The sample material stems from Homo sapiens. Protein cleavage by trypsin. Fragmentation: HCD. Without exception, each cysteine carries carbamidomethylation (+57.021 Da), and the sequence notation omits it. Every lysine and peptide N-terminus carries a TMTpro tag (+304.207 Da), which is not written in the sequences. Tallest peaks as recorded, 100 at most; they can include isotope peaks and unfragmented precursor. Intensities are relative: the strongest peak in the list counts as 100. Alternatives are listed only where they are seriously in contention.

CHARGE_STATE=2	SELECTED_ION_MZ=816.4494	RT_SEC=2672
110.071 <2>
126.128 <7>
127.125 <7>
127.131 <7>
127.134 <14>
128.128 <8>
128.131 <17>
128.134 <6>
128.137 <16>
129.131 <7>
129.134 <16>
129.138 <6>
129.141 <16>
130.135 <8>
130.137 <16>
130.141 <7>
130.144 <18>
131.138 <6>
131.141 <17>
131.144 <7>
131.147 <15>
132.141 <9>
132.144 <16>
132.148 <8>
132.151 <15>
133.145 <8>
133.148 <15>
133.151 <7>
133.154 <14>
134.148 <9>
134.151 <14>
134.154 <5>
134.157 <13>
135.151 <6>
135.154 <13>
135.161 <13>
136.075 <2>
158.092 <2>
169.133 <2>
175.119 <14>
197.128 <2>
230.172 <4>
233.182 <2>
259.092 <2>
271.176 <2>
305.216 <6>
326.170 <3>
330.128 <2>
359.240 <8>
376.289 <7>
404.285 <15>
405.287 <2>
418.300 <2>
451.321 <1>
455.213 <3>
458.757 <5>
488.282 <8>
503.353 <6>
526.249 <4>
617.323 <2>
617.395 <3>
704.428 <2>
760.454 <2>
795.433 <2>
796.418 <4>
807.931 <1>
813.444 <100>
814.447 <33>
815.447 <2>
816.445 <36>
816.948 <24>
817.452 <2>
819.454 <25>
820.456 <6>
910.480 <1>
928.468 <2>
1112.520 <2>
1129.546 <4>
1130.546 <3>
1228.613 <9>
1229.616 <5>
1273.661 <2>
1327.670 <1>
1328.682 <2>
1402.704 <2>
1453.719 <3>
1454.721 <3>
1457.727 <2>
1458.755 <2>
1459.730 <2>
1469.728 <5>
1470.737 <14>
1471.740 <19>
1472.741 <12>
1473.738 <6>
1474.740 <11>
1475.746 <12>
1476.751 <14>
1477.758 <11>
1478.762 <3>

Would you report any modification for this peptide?
No, none to report.

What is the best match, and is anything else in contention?
VVNSDPVEEAIR
Confidence: 0.99

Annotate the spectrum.
126.128 -> tag reporter, 127.125 -> tag reporter, 127.131 -> tag reporter, 127.134 -> tag reporter, 128.128 -> tag reporter, 128.131 -> tag reporter, 128.134 -> tag reporter, 128.137 -> tag reporter, 129.131 -> tag reporter, 129.134 -> tag reporter, 129.138 -> tag reporter, 129.141 -> tag reporter, 130.135 -> tag reporter, 130.137 -> tag reporter, 130.141 -> tag reporter, 130.144 -> tag reporter, 131.138 -> tag reporter, 131.141 -> tag reporter, 131.144 -> tag reporter, 131.147 -> tag reporter, 132.141 -> tag reporter, 132.144 -> tag reporter, 132.148 -> tag reporter, 132.151 -> tag reporter, 133.145 -> tag reporter, 133.148 -> tag reporter, 133.151 -> tag reporter, 133.154 -> tag reporter, 134.148 -> tag reporter, 134.151 -> tag reporter, 134.154 -> tag reporter, 134.157 -> tag reporter, 135.151 -> tag reporter, 135.154 -> tag reporter, 135.161 -> tag reporter, 158.092 -> y1-NH3, 169.133 -> int. PV-CO, 175.119 -> y1, 197.128 -> int. PV, 259.092 -> int. EE, 271.176 -> y2-NH3, 305.216 -> whole tag, 326.170 -> int. PVE, 330.128 -> int. EEA, 359.240 -> y3, 376.289 -> a1, 404.285 -> b1, 405.287 -> b1 13C, 455.213 -> int. PVEE, 488.282 -> y4, 503.353 -> b2, 526.249 -> int. PVEEA, 617.323 -> y5, 617.395 -> b3, 704.428 -> b4, 795.433 -> y7-H2O, 796.418 -> y7-NH3, 807.931 -> parent-NH3++, 813.444 -> y7, 814.447 -> y7 13C, 815.447 -> y7 13C2, 816.445 -> parent++, 816.948 -> parent++ 13C, 817.452 -> parent++ 13C2, 819.454 -> b5, 820.456 -> b5 13C, 928.468 -> y8, 1112.520 -> y10-NH3, 1129.546 -> y10, 1130.546 -> y10 13C, 1228.613 -> y11, 1229.616 -> y11 13C, 1273.661 -> b9, 1327.670 -> b10-NH3, 1328.682 -> b10-NH3 13C

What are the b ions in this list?
b1, b2, b3, b4, b5 and b9.

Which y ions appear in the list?
y1, y3, y4, y5, y7, y8, y10 and y11.

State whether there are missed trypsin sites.
No missed sites.

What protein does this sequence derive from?
Peroxisomal bifunctional enzyme (EHHADH, Q08426), residues 172 to 183.